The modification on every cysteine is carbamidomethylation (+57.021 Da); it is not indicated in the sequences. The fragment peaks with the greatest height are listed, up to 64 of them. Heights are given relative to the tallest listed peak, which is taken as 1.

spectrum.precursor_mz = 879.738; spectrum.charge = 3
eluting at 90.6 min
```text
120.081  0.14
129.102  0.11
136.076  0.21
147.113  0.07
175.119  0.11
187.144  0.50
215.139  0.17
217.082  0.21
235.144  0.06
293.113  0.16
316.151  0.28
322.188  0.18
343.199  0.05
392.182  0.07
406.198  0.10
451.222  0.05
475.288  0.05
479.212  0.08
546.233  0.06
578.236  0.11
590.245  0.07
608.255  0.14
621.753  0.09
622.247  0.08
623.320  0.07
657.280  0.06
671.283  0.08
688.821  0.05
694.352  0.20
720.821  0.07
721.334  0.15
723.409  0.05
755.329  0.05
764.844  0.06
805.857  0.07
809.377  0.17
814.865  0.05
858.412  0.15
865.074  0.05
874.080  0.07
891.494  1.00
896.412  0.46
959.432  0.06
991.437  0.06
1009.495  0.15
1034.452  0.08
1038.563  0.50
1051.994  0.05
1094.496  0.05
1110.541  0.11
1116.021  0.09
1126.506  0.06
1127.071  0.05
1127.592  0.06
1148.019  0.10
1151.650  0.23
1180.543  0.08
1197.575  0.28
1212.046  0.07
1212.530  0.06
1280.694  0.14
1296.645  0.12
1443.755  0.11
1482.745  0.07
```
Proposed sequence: TLQGAVSPM[Oxidation]TDSVVSTISDATAEFR with a calcium ion in place of two protons (+37.947 Da); the site is not settled (probable, 85%); or something unlisted (outside chance, 15%)
From protein: Apolipoprotein A-I (LOC127362115, A0A8P4GDQ8) | Location: 79-103 | Protein's organism: Dicentrarchus labrax | Neutral mass: 2636.192 Da
Peak annotations: 120.081 imm. F | 175.119 y1 | 187.144 a2 | 215.139 b2 | 316.151 internal-ISD | 322.188 y2 | 343.199 b3 | 623.320 y5 | 694.352 y6 | 809.377 y7 | 858.412 precursor-CH4SO+++ | 896.412 y8 | 1009.495 y9 | 1034.452 y19++ | 1110.541 y10 | 1148.019 y22++ | 1180.543 y11-NH3 | 1197.575 y11 | 1212.046 y23++ | 1296.645 y12 | 1482.745 y14

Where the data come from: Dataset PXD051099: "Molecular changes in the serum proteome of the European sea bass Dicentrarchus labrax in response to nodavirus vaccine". Origin (species): Dicentrarchus labrax. Sample conditions: material: blood serum. The digest was prepared with trypsin. The mass spectrometer was Orbitrap Exploris 480.